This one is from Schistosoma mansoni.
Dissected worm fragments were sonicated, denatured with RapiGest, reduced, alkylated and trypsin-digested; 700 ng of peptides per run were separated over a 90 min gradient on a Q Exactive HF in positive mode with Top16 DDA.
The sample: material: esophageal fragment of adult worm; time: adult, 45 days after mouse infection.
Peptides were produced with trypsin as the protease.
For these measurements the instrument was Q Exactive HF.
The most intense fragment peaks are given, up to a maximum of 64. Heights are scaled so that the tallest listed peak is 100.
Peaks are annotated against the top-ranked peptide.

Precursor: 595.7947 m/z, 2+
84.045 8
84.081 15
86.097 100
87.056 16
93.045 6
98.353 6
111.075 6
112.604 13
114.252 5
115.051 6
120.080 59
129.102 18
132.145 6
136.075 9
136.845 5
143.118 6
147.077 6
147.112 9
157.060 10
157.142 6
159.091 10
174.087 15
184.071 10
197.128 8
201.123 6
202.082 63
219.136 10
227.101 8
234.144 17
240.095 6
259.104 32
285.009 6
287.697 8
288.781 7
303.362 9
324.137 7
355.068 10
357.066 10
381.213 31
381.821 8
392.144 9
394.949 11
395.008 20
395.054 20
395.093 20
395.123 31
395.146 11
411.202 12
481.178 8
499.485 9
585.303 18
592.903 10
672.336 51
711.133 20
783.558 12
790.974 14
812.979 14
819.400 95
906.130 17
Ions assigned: 147.112 [y1 +K], 234.144 [y2 +S], 381.213 [y3 +F], 585.303 [y5 +GF], 672.336 [y6 +S], 819.400 [y7 +F], 202.082 [b2 +NS], 259.104 [b3 +G], 129.102 [y1-H2O], 184.071 [b2-H2O], 87.056 [a1], 174.087 [a2], 84.081 [K-NH3 immonium], 86.097 [L/I immonium], 120.080 [F immonium]
Putative peptide: NSGIFSGFFSK (0.99)
Molecular formula: C56H79N13O16
Precursor mass error: -1.6 ppm
Bond coverage: 8 of 10
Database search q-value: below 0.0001
Protein: Glucosidase II subunit alpha (G4M039)
Location: 347-357
Taxon: Schistosoma mansoni
Precursor neutral mass: 1189.575 Da